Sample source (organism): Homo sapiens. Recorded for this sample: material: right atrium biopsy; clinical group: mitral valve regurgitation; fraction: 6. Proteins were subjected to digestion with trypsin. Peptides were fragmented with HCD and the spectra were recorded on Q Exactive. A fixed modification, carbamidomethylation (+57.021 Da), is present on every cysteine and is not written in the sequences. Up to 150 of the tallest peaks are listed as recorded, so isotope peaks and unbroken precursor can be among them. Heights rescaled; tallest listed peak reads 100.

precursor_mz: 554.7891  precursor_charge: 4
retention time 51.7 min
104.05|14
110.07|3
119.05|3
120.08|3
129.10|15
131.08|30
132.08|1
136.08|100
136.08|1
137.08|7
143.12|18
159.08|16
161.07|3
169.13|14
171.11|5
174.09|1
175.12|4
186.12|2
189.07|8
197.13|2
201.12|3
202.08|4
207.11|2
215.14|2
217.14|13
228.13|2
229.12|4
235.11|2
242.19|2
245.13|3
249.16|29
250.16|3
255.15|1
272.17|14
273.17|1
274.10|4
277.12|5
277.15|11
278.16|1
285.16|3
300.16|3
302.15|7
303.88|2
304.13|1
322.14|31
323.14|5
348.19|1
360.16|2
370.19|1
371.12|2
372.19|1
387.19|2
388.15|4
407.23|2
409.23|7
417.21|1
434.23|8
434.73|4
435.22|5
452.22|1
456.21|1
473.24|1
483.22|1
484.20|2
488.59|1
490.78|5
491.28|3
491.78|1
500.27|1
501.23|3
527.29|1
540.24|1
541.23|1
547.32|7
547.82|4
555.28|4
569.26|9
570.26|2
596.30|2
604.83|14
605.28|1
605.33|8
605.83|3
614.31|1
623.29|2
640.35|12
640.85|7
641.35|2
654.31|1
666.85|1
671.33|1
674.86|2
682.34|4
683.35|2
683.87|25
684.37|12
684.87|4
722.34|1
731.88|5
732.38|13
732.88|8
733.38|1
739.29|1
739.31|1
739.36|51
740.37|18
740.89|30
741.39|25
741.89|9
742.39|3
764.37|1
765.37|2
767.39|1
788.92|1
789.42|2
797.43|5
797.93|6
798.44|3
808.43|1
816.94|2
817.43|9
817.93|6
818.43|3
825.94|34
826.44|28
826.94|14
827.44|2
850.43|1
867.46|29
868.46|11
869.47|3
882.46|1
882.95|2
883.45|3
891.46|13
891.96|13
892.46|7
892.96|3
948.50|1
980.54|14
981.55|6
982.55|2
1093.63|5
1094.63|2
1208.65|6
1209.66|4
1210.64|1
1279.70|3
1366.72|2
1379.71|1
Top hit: SAYLMGLNSADLLKGLCHPR
Confidence: 99%
Mods: only the fixed ones; Chemical formula: C96H158N28O28S2; Error: +1.4 ppm; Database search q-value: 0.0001
Ions assigned:
* 136.08 = imm(Y)
* 739.36 = y6
* 825.94 = y15^2
* 322.14 = b3
* 131.08 = a2
* 740.89 = y13^2
* 867.46 = y7
* 249.16 = YL-CO internal
* 826.44 = y15^2 isotope
* 683.87 = y12^2
* 741.39 = y13^2 isotope
* 143.12 = GL-CO internal
* 740.37 = y6 isotope
* 159.08 = b2
* 604.83 = y10^2
* 272.17 = y2
* 104.05 = imm(M)
* 980.54 = y8
* 826.94 = y15^2 2nd isotope
* 732.38 = y13-NH3^2
* 891.46 = y16^2
* 217.14 = LM-CO internal
* 891.96 = y16^2 isotope
* 640.35 = y11^2
* 684.37 = y12^2 isotope
* 277.15 = YL internal
* 868.46 = y7 isotope
* 569.26 = y4
* 741.89 = y13^2 2nd isotope
* 817.43 = y15-NH3^2
* 732.88 = y13-NH3^2 isotope
* 189.07 = MG internal
* 434.23 = y7^2
* 605.33 = y10^2 isotope
* 547.32 = y9^2
* 892.46 = y16^2 2nd isotope
* 302.15 = LMG internal
* 409.23 = y3
* 640.85 = y11^2 isotope
* 137.08 = imm(Y) isotope
* 817.93 = y15-NH3^2 isotope
* 1208.65 = y10
* 797.93 = y14^2 isotope
* 981.55 = y8 isotope
* 797.43 = y14^2
* 323.14 = b3 isotope
* 1093.63 = y9
* 435.22 = b4
* 490.78 = y8^2
* 171.11 = GL internal
* 731.88 = y13-H2O^2
* 388.15 = NSAD internal
* 434.73 = y7^2 isotope
* 175.12 = y1
* 274.10 = SAD internal
* 229.12 = DL internal
* 547.82 = y9^2 isotope
* 682.34 = y5
* 684.87 = y12^2 2nd isotope
* 202.08 = NS internal
* 1209.66 = y10 isotope
* 300.16 = ADL internal
* 869.47 = y7 2nd isotope
* 110.07 = imm(H)
* 250.16 = YL-CO internal isotope
* 605.83 = y10^2 2nd isotope
* 1279.70 = y11
* 245.13 = LM internal
* 285.16 = GLN internal
* 818.43 = y15-NH3^2 2nd isotope
* 201.12 = DL-CO internal
* 798.44 = y14^2 2nd isotope
* 491.28 = y8^2 isotope
* 742.39 = y13^2 3rd isotope
* 883.45 = y16-NH3^2 isotope
* 161.07 = MG-CO internal
* 892.96 = y16^2 3rd isotope
* 1094.63 = y9 isotope
* 816.94 = y15-H2O^2
* 207.11 = AY-CO internal
* 882.95 = y16-NH3^2
* 407.23 = a4
* 570.26 = y4 isotope
* 387.19 = SADL internal
* 982.55 = y8 2nd isotope
* 827.44 = y15^2 3rd isotope
* 235.11 = AY internal
* 242.19 = LK internal
* 674.86 = y12-H2O^2
* 228.13 = LN internal
* 186.12 = KG internal
* 641.35 = y11^2 2nd isotope
* 1366.72 = y12
* 683.35 = y5 isotope
* 623.29 = b6
* 605.28 = b6-H2O
* 278.16 = YL internal isotope
* 174.09 = NS-CO internal
* 491.78 = y8^2 2nd isotope
* 733.38 = y13-NH3^2 2nd isotope
* 370.19 = y6^2
* 850.43 = y7-NH3
* 304.13 = b3-H2O
* 348.19 = AYL internal
* 417.21 = b4-H2O
* 132.08 = a2 isotope
* 882.46 = y16-H2O^2
* 722.34 = y6-NH3
* 372.19 = GLNS internal
* 255.15 = y2-NH3
* 273.17 = y2 isotope